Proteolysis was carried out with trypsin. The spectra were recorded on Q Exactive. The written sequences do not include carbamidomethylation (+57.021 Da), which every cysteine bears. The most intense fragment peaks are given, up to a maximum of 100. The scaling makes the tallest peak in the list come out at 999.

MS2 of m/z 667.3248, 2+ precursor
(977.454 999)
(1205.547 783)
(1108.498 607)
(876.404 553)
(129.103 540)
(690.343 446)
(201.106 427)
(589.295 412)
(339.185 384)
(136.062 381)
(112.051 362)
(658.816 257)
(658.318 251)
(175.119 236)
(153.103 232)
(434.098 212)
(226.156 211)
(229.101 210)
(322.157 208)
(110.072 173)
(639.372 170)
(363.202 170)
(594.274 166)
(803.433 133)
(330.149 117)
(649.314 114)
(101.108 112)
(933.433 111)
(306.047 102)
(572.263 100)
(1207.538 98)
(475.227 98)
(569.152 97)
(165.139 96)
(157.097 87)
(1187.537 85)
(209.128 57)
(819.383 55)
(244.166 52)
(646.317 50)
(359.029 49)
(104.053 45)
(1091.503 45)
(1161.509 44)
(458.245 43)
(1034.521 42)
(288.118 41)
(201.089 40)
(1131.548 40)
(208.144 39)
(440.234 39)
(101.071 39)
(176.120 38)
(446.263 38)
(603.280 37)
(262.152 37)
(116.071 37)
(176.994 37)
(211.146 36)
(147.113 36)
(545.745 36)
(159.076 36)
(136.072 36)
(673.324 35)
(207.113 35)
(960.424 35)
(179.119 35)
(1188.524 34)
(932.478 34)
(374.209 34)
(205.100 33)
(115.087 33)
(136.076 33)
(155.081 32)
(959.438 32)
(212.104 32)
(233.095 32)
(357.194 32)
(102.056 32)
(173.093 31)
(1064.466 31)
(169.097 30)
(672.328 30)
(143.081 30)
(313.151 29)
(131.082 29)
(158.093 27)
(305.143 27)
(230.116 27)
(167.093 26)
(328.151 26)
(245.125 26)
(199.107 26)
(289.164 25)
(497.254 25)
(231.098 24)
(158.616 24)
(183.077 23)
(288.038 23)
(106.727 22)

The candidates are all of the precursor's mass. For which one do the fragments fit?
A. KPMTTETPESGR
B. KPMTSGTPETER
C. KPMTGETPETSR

Best fit: C

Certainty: high, 99%
Identified fragments: 101.108 [a1]; 102.056 [imm(E)]; 104.053 [imm(M)]; 131.082 [int(TG-28)]; 158.093 [y1-17]; 159.076 [int(TG)]; 175.119 [y1]; 176.120 [y1 iso1]; 199.107 [int(TP)]; 201.106 [int(PM-28)]; 205.100 [int(MT-28)]; 208.144 [b2-18]; 209.128 [b2-17]; 226.156 [b2]; 229.101 [int(PM)]; 231.098 [int(ET)]; 233.095 [int(MT)]; 245.125 [y2-17]; 262.152 [y2]; 288.118 [int(TGE)]; 328.151 [int(ETP)]; 330.149 [int(PMT)]; 339.185 [b3-18]; 357.194 [b3]; 363.202 [y3]; 440.234 [b4-18]; 458.245 [b4]; 497.254 [b5-18]; 545.745 [y10-18^2]; 572.263 [y5-17]; 589.295 [y5]; 594.274 [y11-18^2]; 603.280 [y11^2]; 658.318 [precursor-18^2]; 658.816 [precursor-17^2]; 672.328 [y6-18]; 673.324 [y6-17]; 690.343 [y6]; 819.383 [y7]; 876.404 [y8]; 959.438 [y9-18]; 960.424 [y9-17]; 977.454 [y9]; 1108.498 [y10]; 1187.537 [y11-18]; 1188.524 [y11-17]; 1205.547 [y11]